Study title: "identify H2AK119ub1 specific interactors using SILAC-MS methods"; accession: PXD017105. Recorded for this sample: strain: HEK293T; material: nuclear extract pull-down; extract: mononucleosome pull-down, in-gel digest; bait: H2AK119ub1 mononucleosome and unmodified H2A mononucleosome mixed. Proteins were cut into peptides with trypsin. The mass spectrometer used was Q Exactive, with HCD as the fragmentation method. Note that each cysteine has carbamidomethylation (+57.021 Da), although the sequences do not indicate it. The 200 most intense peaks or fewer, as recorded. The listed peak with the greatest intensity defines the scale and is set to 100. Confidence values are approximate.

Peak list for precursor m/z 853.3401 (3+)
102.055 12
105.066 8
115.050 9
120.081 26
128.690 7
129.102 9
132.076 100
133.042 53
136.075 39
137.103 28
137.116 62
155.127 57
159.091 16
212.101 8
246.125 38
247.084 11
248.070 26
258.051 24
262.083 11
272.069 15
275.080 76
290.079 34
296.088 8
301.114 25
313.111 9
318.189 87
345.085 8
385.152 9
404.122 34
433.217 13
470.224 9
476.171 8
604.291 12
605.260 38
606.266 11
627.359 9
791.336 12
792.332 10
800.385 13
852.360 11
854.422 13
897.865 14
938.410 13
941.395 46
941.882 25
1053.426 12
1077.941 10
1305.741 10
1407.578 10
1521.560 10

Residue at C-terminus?
Lysine [K].

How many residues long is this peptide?
20 residues in total.

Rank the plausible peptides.
NCECLSCIDCGK[Label:13C(6)15N(2)]DFWGDDYK[Label:13C(6)15N(2)]
Posterior probability: 99%

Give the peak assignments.
102.055 is immonium E; 120.081 is immonium F; 133.042 is immonium C(cam); 136.075 is immonium Y; 137.116 is y1-H2O; 155.127 is y1; 159.091 is immonium W; 247.084 is a2; 248.070 is internal SC; 258.051 is b2-NH3; 262.083 is internal CE-CO; 272.069 is internal CE-H2O; 275.080 is b2; 290.079 is internal CE; 318.189 is y2; 404.122 is b3; 433.217 is y3; 605.260 is y5; 606.266 is y5 isotope; 791.336 is y6; 792.332 is y6 isotope; 897.865 is y14 2+; 938.410 is y7; 941.395 is y15 2+; 1053.426 is y8; 1077.941 is y17 2+

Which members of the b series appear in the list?
b2 and b3.

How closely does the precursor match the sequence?
The error is -0.2 ppm relative to the theoretical m/z of 853.3402.